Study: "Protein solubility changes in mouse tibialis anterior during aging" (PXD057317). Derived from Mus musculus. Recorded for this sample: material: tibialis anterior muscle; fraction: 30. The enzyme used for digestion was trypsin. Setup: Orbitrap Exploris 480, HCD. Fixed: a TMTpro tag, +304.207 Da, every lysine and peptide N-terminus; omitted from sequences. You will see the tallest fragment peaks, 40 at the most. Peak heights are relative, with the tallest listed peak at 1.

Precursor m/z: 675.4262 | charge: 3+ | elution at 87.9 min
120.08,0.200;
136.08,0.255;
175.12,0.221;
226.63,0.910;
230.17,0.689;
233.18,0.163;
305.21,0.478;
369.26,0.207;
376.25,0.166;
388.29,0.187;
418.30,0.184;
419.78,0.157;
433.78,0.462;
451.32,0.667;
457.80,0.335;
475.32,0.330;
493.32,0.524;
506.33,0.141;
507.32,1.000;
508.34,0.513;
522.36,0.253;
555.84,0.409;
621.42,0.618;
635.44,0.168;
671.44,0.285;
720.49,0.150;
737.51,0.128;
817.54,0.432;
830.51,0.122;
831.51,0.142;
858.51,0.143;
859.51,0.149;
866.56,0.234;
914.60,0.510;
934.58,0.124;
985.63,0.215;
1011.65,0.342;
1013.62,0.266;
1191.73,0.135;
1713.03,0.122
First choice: KEFPPPVLGK, secure
PTMs: only the fixed ones | Monoisotopic mass: 2023.2652 Da | Mass error: -4.1 ppm | Residues whose order the peaks leave open: none
Fragment assignments: 120.08: Imm-F | 305.21: whole tag | 369.26: b1^2 | 433.78: b2^2 | 451.32: y1 | 457.80: y6^2 | 506.33: y7^2 | 507.32: b3^2 | 508.34: y2 | 555.84: b4^2 | 621.42: y3 | 720.49: y4 | 737.51: b1 | 817.54: y5 | 866.56: b2 | 914.60: y6 | 985.63: a3 | 1011.65: y7 | 1013.62: b3